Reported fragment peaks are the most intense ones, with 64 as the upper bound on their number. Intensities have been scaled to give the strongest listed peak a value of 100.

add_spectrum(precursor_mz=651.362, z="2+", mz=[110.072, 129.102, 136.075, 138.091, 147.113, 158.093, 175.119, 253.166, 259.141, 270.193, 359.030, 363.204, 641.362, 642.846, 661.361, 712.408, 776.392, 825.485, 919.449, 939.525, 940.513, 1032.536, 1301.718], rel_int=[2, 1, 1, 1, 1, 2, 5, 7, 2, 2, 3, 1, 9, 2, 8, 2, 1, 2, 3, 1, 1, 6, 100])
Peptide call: LRIE[Methyl]DALNSTR (strong)
Mods: methylation on E4
Molecular formula: C54H96N18O19
Monoisotopic mass: 1300.7099 Da
Intensity explained: 93%
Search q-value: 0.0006
Organism: Bacillus subtilis
Order taken from the database: L1-R2, S9-T10
Peak labels: 175.119 = y1, 363.204 = y3, 661.361 = y6, 776.392 = y7, 919.449 = y8, 1032.536 = y9, 270.193 = b2, 641.362 = b5, 712.408 = b6, 825.485 = b7, 939.525 = b8, 158.093 = y1-17, 259.141 = y2-17, 253.166 = b2-17, 642.846 = p-17^2, 1301.718 = p

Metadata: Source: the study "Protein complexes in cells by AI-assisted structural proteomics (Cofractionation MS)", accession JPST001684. The sample was obtained from Bacillus subtilis subsp. subtilis str. 168. Conditions of this sample: strain: 168. Protease used: trypsin. Analysis was carried out on Q Exactive.